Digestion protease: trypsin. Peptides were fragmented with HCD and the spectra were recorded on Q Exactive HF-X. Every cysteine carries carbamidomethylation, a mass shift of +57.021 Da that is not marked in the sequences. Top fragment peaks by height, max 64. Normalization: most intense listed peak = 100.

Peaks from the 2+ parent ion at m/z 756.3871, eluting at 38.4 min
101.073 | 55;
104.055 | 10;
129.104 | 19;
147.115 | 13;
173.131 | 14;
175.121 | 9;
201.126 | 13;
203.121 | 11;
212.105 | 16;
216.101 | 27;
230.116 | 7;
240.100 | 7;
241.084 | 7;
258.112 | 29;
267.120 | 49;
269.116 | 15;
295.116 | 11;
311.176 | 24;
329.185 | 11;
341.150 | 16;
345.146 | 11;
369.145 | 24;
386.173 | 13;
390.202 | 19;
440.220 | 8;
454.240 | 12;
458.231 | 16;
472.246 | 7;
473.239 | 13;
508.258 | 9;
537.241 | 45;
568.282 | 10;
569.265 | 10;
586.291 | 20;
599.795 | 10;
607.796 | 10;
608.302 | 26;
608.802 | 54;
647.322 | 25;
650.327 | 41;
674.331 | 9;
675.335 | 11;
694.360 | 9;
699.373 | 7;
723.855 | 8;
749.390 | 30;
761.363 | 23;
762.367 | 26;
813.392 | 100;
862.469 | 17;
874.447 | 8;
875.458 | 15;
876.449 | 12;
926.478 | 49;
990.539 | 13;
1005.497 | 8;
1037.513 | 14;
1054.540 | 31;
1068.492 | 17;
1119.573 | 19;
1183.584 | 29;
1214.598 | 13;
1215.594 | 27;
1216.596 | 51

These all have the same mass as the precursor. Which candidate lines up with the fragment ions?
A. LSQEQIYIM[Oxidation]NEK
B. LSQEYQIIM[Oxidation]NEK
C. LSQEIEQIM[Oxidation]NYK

A fits best. The b and y ion matches total 13 for A, 9 for B and 6 for C.

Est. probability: 99%
What each peak is:
m/z 101.07: imm. Q
m/z 104.06: imm. M
m/z 129.10: y1-18
m/z 147.12: y1
m/z 173.13: a2
m/z 201.13: b2
m/z 311.18: b3-18
m/z 329.19: b3
m/z 345.15: int SQE
m/z 386.17: int QEQ
m/z 390.20: y3
m/z 440.22: b4-18
m/z 458.23: b4
m/z 473.24: y4-64
m/z 537.24: y4
m/z 568.28: b5-18
m/z 569.27: b5-17
m/z 586.29: b5
m/z 647.32: y10-18(2+)
m/z 650.33: y5
m/z 699.37: b6
m/z 749.39: y6-64
m/z 813.39: y6
m/z 926.48: y7
m/z 990.54: y8-64
m/z 1037.51: y8-17
m/z 1054.54: y8
m/z 1183.58: y9
Likely also present: M[Oxidation]FPNELSGGEQQR/2 at m/z 754.85, with y1 175.12, b2 295.12, y6 674.33, y7 761.36, y8 874.45, y11 1214.60